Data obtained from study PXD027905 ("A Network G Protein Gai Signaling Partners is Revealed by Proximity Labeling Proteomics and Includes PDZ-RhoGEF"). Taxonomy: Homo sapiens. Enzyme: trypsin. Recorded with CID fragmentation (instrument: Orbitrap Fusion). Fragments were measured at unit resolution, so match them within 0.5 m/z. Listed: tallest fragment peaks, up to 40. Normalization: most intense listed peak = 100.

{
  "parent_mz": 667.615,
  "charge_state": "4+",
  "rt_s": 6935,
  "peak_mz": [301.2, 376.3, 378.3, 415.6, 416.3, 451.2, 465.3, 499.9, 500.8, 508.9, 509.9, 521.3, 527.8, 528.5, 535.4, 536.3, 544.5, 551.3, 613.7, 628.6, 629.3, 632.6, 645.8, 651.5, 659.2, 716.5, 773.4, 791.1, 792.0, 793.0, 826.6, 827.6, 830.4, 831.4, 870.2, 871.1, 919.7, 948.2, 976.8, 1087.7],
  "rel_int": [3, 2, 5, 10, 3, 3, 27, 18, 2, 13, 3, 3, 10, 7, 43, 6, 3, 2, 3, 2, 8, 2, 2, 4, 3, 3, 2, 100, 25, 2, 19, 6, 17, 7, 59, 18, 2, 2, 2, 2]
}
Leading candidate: [+229.1629]-GGADVSGGVSAPDISLGEGHLSVK[+229.1629]
P(correct): 0.99
Modifications: a TMT 6/10/11-plex tag on the N-terminus and a TMT 6/10/11-plex tag on K24; Formula: C109[13C]8H193N29[15N]2O39; Explained intensity: 68%; Bonds covered: 10 of 23; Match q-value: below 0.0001; Protein's organism: Homo sapiens; Stretches of unproven order: G1-V5, P12-L16, E18-V23
Fragment assignments:
y1 376.3
b8++ or b3 415.6
b9++ 465.3
y7++ 499.9
b10++ 508.9
y13+++ 527.8
y8++ 528.5
b5 629.3
y17+++ 632.6
b6 716.5
b7 773.4
y13++ 791.1
y14++ or b17-H2O++ 826.6
b8 830.4
b8 isotope 831.4
y15++ 870.2
y17++ 948.2
b11 1087.7